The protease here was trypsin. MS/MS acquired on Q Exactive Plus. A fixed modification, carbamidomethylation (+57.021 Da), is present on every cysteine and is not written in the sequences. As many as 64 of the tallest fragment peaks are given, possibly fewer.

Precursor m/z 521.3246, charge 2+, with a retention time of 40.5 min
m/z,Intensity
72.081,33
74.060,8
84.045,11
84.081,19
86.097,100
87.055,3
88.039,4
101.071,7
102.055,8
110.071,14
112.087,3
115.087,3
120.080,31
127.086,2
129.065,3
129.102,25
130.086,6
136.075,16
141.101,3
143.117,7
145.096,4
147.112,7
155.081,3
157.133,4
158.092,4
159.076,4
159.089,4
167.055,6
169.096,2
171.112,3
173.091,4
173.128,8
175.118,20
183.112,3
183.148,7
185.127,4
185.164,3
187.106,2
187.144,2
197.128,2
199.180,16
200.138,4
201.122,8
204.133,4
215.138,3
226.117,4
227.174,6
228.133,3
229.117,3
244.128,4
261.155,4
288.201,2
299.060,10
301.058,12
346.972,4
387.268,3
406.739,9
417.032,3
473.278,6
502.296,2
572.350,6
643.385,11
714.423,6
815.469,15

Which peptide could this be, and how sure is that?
{"LLTAAVANIR": "99%"}

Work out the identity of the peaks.
- 175.118: y1
- 288.201: y2
- 473.278: y4
- 572.350: y5
- 643.385: y6
- 714.423: y7
- 815.469: y8
- 227.174: b2
- 158.092: y1-NH3
- 199.180: a2
- 143.117: internal-AV-CO
- 145.096: internal-TA-CO
- 155.081: internal-TA-H2O
- 171.112: internal-AV
- 173.091: internal-TA
- 187.144: internal-LT-CO
- 197.128: internal-LT-H2O
- 200.138: internal-NI-CO
- 215.138: internal-LT
- 226.117: internal-TAA-H2O
- 228.133: internal-NI
- 244.128: internal-TAA
- 72.081: imm(V)
- 74.060: imm(T)
- 86.097: imm(L/I)
- 87.055: imm(N)
- 112.087: imm(R-NH3)

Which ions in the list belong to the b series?
b2.

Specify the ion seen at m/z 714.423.
What appears at m/z 714.423 is y7, namely the last 7 residues (AAVANIR), charge 1+.

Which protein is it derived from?
Protein DETOXIFICATION (PHATRDRAFT_55128, B7GCL3), residues 430 to 439.

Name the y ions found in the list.
y1, y2, y4, y5, y6, y7 and y8.